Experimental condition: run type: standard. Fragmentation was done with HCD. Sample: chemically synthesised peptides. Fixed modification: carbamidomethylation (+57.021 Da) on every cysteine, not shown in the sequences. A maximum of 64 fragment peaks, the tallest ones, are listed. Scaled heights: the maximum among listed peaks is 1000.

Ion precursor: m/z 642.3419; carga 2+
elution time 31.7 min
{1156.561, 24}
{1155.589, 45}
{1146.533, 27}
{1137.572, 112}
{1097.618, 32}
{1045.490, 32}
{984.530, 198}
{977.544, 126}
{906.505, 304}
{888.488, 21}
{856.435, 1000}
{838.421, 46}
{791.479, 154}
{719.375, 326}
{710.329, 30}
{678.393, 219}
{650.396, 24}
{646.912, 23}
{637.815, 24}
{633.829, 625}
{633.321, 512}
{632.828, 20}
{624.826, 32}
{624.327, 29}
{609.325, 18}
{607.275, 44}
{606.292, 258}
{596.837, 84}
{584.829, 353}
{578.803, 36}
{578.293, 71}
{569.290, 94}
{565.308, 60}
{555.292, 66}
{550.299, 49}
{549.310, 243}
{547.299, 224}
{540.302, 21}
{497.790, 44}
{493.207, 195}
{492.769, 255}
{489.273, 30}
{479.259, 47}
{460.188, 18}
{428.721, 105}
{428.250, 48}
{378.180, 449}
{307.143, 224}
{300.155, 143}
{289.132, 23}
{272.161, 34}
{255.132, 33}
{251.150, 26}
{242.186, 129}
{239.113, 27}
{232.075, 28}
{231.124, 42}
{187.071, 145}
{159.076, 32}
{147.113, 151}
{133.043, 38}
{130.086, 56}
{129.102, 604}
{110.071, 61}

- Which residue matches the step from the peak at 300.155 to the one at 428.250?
  Gap of 128.095 observed, consistent with residue mass 128.095 for lysine (K).

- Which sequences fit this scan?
  DALKHLLDACK (near certain, 99%)

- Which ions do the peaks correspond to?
  147.113 [y1+], 307.143 [y2+], 378.180 [y3+], 493.207 [y4+], 606.292 [y5+], 719.375 [y6+], 856.435 [y7+], 428.721 [y7++], 984.530 [y8+], 492.769 [y8++], 1097.618 [y9+], 549.310 [y9++], 584.829 [y10++], 187.071 [b2+], 300.155 [b3+], 428.250 [b4+], 565.308 [b5+], 678.393 [b6+], 791.479 [b7+], 906.505 [b8+], 977.544 [b9+], 489.273 [b9++], 1137.572 [b10+], 569.290 [b10++], 129.102 [y1-H2O+], 130.086 [y1-NH3+], 289.132 [y2-H2O+], 838.421 [y7-H2O+], 540.302 [y9-H2O++], 547.299 [b5-H2O+], 888.488 [b8-H2O+], 159.076 [a2+], 272.161 [a3+], 650.396 [a6+], 633.829 [precursor-NH3++], 232.075 [int(AC)], 242.186 [int(LK)], 251.150 [int(HL)], 460.188 [int(LDAC)], 479.259 [int(HLLD)], 110.071 [H immonium], 133.043 [C(cam) immonium]

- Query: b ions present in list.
  b2, b3, b4, b5, b6, b7, b8, b9 and b10.

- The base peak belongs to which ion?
  m/z 856.435 is identified as y7+, representing the last 7 residues (HLLDACK), charge 1+.